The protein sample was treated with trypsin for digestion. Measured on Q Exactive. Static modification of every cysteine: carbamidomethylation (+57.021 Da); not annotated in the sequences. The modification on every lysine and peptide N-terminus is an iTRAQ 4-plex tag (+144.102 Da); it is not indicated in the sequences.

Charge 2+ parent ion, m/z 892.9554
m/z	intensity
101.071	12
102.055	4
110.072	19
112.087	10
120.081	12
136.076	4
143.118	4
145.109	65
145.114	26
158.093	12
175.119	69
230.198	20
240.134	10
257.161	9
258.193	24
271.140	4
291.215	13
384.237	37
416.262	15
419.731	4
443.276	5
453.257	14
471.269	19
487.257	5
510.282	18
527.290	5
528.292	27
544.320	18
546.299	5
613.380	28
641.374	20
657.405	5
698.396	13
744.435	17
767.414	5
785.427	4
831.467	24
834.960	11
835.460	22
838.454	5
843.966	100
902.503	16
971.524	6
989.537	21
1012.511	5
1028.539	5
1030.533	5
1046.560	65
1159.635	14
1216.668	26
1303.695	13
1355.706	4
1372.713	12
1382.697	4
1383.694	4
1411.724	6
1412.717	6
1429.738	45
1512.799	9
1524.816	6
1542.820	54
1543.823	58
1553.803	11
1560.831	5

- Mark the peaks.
  101.07 imm. Q; 112.09 imm. R-NH3; 145.11 whole tag; 158.09 y1-NH3; 175.12 y1; 230.20 a1; 257.16 y2-NH3; 258.19 b1; 271.14 int. QAA; 384.24 b3-H3PO4; 416.26 y4; 471.27 b4-H3PO4; 527.29 y5-NH3; 528.29 b5-H3PO4; 544.32 y5; 641.37 b6-H3PO4; 657.41 y6; 698.40 b7-H3PO4; 744.44 y7; 785.43 b8-H3PO4; 831.47 y8; 843.97 precursor-H3PO4²⁺; 902.50 y9; 971.52 y10-H2O; 989.54 y10; 1028.54 y11-H2O; 1030.53 b11-H3PO4; 1046.56 y11; 1159.64 y12; 1216.67 y13; 1303.70 y14; 1372.71 y15-H3PO4; 1429.74 y16-H3PO4; 1512.80 b16-H3PO4

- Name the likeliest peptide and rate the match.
  LGS[Phospho]SGLGSASSIQAAVR (confidence 99%)

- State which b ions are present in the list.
  b1.

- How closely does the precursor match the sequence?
  Compared with the calculated m/z (892.9548), the error amounts to +0.6 ppm.